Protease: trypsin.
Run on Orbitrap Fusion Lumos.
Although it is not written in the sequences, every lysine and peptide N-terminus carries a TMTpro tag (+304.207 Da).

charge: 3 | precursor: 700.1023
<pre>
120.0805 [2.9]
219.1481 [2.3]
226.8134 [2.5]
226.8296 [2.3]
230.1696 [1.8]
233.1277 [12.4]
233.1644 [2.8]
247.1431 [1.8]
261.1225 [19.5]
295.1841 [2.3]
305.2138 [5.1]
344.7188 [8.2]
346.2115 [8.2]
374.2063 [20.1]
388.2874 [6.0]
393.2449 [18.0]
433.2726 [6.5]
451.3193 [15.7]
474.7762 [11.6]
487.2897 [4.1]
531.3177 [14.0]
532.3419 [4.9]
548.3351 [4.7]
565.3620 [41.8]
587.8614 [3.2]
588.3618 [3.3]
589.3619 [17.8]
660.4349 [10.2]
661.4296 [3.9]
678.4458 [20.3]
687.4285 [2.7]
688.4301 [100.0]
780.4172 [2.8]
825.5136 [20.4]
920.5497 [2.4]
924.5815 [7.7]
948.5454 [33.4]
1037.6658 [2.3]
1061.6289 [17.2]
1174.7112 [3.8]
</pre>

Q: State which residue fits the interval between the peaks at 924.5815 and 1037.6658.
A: The spacing of 113.0843 matches leucine or isoleucine (L/I), whose residue mass is 113.0841.

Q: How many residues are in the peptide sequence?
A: It has 13 residues.

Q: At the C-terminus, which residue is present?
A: Residue: lysine (K).

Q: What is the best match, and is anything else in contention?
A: QVGVPYIIVFLNK (prob. 99%)

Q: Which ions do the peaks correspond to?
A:
688.43: b(4)
565.36: y(2)
948.55: b(6)
825.51: y(4)
678.45: y(3)
374.21: internal PYI
261.12: internal PY
589.36: b(3)
1061.63: b(7)
451.32: y(1)
233.13: internal PY-28
660.43: y(3)-18
924.58: y(5)
433.27: b(1)
305.21: tag ion
532.34: b(2)
548.34: y(2)-17
487.29: internal PYII
1174.71: b(8)
120.08: imm F
920.55: a(6)
1037.67: y(6)
219.15: internal VF-28
247.14: internal VF

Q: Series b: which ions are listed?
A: b1, b2, b3, b4, b6, b7 and b8.